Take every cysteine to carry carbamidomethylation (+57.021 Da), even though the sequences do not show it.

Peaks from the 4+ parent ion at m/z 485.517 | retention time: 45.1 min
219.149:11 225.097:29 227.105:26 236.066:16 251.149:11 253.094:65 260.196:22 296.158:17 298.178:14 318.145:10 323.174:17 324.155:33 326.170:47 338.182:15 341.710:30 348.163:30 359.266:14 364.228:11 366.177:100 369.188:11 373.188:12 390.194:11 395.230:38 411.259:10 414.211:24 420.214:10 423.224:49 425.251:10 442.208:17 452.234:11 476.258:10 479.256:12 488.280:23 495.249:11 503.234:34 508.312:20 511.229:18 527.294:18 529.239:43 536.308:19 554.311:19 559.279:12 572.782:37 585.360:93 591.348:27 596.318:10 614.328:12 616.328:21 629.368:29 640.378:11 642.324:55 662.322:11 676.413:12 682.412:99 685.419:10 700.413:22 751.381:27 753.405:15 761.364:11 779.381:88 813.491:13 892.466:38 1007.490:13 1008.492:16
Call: DHIYLHLN(deam)HLPPEVLK, good
Elemental formula: C91H139N23O24 | Backbone bonds with an ion: 12 of 15 | Organism: Arabidopsis thaliana
Annotated peaks:
m/z 366.18: b3
m/z 682.41: y6
m/z 585.36: y5
m/z 779.38: b6
m/z 253.09: b2
m/z 642.32: b5
m/z 423.22: internal PPEV
m/z 326.17: internal PEV
m/z 529.24: b4
m/z 892.47: b7
m/z 572.78: b9++
m/z 503.23: internal HLN(deam)H
m/z 324.16: internal PPE
m/z 348.16: b3-H2O
m/z 341.71: y6++
m/z 225.10: a2
m/z 414.21: internal HIY
m/z 260.20: y2
m/z 536.31: internal PPEVL
m/z 511.23: b4-H2O
m/z 527.29: internal HIYL
m/z 1008.49: b8 iso1
m/z 338.18: a3
m/z 359.27: y3
m/z 1007.49: b8
m/z 614.33: a5
m/z 495.25: b8-H2O++
m/z 761.36: b6-H2O
m/z 251.15: internal HI
m/z 390.19: b6++
m/z 452.23: b11+++

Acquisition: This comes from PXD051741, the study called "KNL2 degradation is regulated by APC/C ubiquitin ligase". The origin of the sample is Arabidopsis thaliana. The sample: extract: IgG bead affinity purification, in-gel tryptic digest. The sample was digested using trypsin. Which instrument? maXis.